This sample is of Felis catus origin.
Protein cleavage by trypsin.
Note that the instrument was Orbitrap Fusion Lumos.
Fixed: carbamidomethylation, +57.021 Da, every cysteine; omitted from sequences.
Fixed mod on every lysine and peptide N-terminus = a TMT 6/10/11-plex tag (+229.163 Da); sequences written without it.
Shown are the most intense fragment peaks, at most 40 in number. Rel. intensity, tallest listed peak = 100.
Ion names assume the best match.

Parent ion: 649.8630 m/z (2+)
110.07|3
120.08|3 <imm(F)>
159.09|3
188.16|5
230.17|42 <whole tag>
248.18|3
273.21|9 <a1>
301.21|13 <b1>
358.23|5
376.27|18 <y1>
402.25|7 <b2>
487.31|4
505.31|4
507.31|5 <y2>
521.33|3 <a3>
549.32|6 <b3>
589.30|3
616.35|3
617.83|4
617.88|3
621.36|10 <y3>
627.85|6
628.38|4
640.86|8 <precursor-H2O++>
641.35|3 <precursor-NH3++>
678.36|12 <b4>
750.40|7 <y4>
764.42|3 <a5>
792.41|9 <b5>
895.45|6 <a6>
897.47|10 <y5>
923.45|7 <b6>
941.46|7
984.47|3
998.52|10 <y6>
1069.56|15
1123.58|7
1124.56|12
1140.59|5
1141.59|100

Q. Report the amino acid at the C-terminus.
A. Lysine, i.e. K.

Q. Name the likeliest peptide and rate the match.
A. ATFENMK [firm, 99%]

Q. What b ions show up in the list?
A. b1, b2, b3, b4, b5 and b6.

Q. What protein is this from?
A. Sulfotransferase (LOC101091113, A0ABI7XJ22), residues 236 to 242.

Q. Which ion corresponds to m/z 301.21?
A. The ion at m/z 301.21 is b1, corresponding to the first residue (A), charge 1+.